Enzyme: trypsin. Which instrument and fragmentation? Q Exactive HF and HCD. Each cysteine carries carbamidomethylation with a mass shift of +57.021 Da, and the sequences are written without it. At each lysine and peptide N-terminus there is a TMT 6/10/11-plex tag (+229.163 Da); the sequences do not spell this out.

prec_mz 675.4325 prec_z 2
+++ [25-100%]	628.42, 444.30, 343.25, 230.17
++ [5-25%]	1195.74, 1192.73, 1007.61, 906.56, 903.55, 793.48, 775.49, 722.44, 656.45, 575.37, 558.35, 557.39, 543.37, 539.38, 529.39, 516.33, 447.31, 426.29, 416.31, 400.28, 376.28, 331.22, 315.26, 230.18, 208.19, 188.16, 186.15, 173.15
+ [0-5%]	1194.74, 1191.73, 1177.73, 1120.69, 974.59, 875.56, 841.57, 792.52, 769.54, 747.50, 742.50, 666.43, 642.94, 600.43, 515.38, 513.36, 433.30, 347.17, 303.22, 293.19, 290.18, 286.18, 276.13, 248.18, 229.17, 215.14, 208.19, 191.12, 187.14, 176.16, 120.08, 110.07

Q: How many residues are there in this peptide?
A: Peptide length = 8 residues.

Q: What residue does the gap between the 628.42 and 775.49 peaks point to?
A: The gap is 147.07, which matches phenylalanine (F), residue mass 147.07.

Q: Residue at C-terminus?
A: K, lysine.

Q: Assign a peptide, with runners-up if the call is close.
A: LTIAFQAK
Confidence: secure

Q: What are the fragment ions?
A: 230.17 -> whole tag, 444.30 -> b2, 343.25 -> b1, 628.42 -> b4, 376.28 -> y1, 447.31 -> y2, 557.39 -> b3, 315.26 -> a1, 793.48 -> y5, 722.44 -> y4, 575.37 -> y3, 1007.61 -> y7, 775.49 -> b5, 903.55 -> b6, 529.39 -> a3, 416.31 -> a2, 906.56 -> y6, 426.29 -> b2-H2O, 539.38 -> b3-H2O, 558.35 -> y3-NH3, 120.08 -> Imm-F, 747.50 -> a5, 215.14 -> internal TI, 286.18 -> internal TIA, 187.14 -> internal TI-CO, 974.59 -> b7, 347.17 -> internal AFQ, 276.13 -> internal FQ, 666.43 -> precursor-H2O²⁺, 600.43 -> a4, 875.56 -> a6

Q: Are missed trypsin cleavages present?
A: No.

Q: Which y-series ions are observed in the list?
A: y1, y2, y3, y4, y5, y6 and y7.

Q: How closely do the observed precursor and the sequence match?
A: Error +1.5 ppm vs. calculated m/z 675.4315.

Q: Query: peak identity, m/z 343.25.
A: m/z 343.25 is identified as b1, representing the first residue (L), charge 1+.